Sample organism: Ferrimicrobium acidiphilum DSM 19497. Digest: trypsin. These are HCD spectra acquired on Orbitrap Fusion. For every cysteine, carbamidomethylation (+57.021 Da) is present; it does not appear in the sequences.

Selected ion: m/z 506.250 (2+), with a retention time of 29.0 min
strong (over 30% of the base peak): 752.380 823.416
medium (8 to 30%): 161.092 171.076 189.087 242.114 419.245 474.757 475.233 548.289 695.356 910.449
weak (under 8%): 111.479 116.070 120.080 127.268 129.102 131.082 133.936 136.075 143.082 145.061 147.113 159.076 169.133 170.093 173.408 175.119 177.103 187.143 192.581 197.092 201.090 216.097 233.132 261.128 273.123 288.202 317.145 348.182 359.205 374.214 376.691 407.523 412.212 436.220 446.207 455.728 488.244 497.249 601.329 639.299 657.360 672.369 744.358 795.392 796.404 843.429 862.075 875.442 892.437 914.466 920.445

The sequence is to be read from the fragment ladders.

Precursor neutral mass is 1010.485 Da (m/z 506.250, charge state 2+).

From the C-terminus, the y series, with water plus one proton (19.018) as its origin:
y1 175.119: +156.101 = R
y2 288.202: +113.083 = L/I
y3 419.245: +131.043 = M
y4 548.289: +129.044 = E
y5 695.356: +147.067 = F
y6 752.380: +57.024 = G
y7 823.416: +71.036 = A
y8 910.449: +87.033 = S
End of the y ladder to MH+: 101.04 = T

b series read N-terminus first; origin at a proton (1.007):
b2 189.087: +188.080 = a gap that may be G + M, or S + T (this step gives no order)
b 317.145: +128.058 = a gap that may be Q, or A + G (this step gives no order)

The sequence assigned to this spectrum is TSAGFEMLR, and its computed mass is 1010.486 Da. The mass differences alone cannot distinguish L from I.

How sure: 99%
Explained peaks:
y_1	175.12
y_2	288.20
y_3	419.25
y_4	548.29
y_5	695.36
y_5²⁺	348.18
y_6	752.38
y_6²⁺	376.69
y_7	823.42
y_7²⁺	412.21
y_8	910.45
y_8²⁺	455.73
b_2	189.09
b_4	317.15
y_8-H2O	892.44
b_2-H2O	171.08
b_3-H2O	242.11
b_5-H2O	446.21
a_2	161.09
precursor-H2O²⁺	497.25
internal-SA-CO	131.08
internal-SA	159.08
internal-SAG	216.10
immonium F	120.08
Apparently also in the isolation window: IPPGESYVAIESPR (3+, m/z 505.60): y_3 359.21, y_4 488.24, y_5 601.33, y_6 672.37, b_7 744.36, b_8 843.43, b_9 914.47